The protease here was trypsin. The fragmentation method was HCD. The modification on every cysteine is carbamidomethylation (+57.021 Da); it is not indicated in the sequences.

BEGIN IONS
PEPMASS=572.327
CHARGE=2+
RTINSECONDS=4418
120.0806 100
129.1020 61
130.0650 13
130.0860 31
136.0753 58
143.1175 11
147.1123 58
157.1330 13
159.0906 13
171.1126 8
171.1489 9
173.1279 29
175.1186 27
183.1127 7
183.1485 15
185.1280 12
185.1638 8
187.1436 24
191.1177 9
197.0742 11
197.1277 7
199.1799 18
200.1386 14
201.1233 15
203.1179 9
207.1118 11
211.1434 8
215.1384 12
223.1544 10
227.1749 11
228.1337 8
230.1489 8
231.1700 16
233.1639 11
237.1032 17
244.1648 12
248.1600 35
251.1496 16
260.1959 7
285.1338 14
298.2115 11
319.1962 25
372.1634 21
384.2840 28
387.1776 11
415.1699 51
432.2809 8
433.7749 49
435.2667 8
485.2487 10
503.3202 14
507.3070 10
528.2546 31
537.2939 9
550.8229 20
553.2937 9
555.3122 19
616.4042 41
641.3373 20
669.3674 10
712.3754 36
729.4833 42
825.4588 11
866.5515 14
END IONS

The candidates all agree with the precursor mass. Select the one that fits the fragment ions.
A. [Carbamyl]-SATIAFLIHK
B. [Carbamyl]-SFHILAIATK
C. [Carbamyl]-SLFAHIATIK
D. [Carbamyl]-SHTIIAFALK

Choice B ([Carbamyl]-SFHILAIATK). Matched b and y fragment ions: 2 for A, 15 for B, 5 for C and 3 for D.

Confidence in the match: 0.99
Peak labels: {"y1": 147.1123, "y2": 248.1600, "y3": 319.1962, "y4": 432.2809, "y5": 503.3202, "y6": 616.4042, "y7": 729.4833, "y8": 866.5515, "y8 2+": 433.7749, "y9 2+": 507.3070, "b3": 415.1699, "b4": 528.2546, "b5": 641.3373, "b6": 712.3754, "b7": 825.4588, "y1-H2O": 129.1020, "y1-NH3": 130.0860, "y2-H2O": 230.1489, "a3": 387.1776, "int(LA-CO)": 157.1330, "int(LA)": 185.1280, "int(IL-CO)": 199.1799, "int(HI-CO)": 223.1544, "int(IL)": 227.1749, "int(HI)": 251.1496, "int(FH)": 285.1338, "int(ILA)": 298.2115, "int(HILA)": 435.2667, "imm F": 120.0806}